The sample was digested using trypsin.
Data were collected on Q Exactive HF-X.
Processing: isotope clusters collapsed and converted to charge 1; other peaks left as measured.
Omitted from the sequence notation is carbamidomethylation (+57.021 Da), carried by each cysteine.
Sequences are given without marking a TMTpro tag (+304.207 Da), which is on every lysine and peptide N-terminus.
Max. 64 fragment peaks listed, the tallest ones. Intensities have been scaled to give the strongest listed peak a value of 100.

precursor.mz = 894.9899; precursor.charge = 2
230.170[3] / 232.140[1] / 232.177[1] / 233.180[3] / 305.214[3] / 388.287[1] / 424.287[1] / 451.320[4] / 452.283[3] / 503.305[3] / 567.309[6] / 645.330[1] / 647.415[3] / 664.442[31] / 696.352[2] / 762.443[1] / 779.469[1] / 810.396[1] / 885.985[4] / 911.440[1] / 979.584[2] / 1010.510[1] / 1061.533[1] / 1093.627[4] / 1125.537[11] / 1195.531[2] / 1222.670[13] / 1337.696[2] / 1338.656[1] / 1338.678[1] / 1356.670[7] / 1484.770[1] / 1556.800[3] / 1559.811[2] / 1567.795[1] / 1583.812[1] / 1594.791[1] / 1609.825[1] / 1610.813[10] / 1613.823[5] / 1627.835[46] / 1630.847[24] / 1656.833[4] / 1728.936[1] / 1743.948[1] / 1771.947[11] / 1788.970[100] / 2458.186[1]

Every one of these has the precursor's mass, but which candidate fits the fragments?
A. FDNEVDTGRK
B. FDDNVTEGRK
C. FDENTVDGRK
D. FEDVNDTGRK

Candidate C: FDENTVDGRK. Matched b and y ions by option: 10 for A, 8 for B, 15 for C and 8 for D.

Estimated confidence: 99%
Peaks accounted for:
1788.970: prec
664.442: y3
1222.670: y8
1125.537: b7
567.309: b2
1093.627: y7
885.985: prec-18^2
451.320: y1
305.214: intact tag
452.283: b1
647.415: y3-17
1337.696: y9
696.352: b3
979.584: y6
779.469: y4
810.396: b4
911.440: b5
424.287: a1
1338.656: b9
1010.510: b6
762.443: y4-17